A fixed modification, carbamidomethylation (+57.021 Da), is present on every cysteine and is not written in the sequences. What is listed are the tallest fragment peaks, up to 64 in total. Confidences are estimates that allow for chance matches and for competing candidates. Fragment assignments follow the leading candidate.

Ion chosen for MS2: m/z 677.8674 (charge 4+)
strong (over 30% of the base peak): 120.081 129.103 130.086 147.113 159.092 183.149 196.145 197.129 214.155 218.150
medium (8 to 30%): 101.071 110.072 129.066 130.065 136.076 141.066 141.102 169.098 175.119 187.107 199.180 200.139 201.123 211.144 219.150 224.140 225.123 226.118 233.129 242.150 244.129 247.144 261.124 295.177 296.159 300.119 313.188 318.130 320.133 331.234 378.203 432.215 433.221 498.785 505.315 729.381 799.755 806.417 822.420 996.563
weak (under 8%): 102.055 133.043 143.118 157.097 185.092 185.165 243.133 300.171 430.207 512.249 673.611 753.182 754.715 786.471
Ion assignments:
- y1, 147.113
- y2, 218.150
- y3, 331.234
- y7, 786.471
- y14^2+, 822.420
- b2, 242.150
- b3, 313.188
- y1-H2O, 129.103
- y1-NH3, 130.086
- y2-H2O, 200.139
- y2-NH3, 201.123
- b2-H2O, 224.140
- b2-NH3, 225.123
- b3-H2O, 295.177
- b3-NH3, 296.159
- b5-H2O, 505.315
- b7-H2O, 806.417
- a1, 101.071
- a2, 214.155
- p-NH3^4+, 673.611
- int(WDK), 430.207
- int(PIWD), 512.249
- immonium E, 102.055
- immonium H, 110.072
- immonium Y, 136.076
- immonium W, 159.092
First choice: QLAPIWDKLGEEYKNHENIVIAK, 90%
Error: +2.6 ppm | Intensity explained: 48% | Cleavages seen: 7 of 22 | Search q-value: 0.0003 | Neutral mass: 2707.440 Da | Residues the ladder does not order: Q1-L2, P4-L9, G10-H16, E17-V20

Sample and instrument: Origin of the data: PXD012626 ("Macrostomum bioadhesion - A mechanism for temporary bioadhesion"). The biological source of the sample is Macrostomum lignano. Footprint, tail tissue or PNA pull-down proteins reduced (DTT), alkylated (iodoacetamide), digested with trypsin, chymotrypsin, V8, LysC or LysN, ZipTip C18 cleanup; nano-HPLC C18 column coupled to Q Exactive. Sample conditions: strain: DV1. The protease used was trypsin. How were the spectra acquired? On Q Exactive, using HCD.